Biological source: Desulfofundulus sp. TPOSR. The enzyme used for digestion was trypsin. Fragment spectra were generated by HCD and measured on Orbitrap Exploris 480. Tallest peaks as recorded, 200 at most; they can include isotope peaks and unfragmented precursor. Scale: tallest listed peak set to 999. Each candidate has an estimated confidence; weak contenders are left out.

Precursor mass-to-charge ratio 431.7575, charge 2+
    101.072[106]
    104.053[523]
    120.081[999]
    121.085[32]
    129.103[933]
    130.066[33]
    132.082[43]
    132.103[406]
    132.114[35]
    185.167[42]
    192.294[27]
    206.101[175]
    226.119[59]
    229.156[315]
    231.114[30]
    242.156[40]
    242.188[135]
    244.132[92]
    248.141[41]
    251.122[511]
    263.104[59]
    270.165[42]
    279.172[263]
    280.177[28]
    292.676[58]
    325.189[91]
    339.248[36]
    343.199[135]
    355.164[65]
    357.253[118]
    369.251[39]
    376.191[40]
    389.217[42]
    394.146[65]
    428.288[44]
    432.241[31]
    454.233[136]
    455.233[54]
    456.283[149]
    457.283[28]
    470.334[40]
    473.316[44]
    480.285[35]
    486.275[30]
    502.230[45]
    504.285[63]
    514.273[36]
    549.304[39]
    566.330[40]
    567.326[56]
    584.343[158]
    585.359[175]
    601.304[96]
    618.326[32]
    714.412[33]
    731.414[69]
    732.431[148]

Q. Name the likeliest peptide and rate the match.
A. DKVIQFL (prob. 95%)

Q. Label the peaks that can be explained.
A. 101.072 is Imm-Q; 120.081 is Imm-F; 121.085 is Imm-F 13C; 132.103 is y1; 226.119 is b2-H2O; 244.132 is b2; 279.172 is y2; 280.177 is y2 13C; 292.676 is b5^2; 325.189 is b3-H2O; 343.199 is b3; 428.288 is a4; 456.283 is b4; 457.283 is b4 13C; 566.330 is b5-H2O; 584.343 is b5; 731.414 is b6